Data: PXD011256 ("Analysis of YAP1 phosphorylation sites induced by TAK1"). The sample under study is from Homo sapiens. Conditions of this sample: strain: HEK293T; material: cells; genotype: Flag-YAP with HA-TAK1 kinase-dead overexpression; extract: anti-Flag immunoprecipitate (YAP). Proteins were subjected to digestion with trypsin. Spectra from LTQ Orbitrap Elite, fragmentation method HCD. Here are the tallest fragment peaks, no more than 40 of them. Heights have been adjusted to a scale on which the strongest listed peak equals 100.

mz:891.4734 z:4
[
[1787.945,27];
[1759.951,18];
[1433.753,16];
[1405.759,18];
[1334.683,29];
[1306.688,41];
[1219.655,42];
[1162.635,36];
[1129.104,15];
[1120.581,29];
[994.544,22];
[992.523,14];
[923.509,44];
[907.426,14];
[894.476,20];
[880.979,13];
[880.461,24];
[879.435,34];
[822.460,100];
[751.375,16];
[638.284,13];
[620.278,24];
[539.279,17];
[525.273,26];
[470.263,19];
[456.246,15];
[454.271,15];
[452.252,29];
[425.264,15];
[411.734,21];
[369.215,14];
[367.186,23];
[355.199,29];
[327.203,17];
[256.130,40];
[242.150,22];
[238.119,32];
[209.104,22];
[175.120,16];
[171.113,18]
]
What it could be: unidentified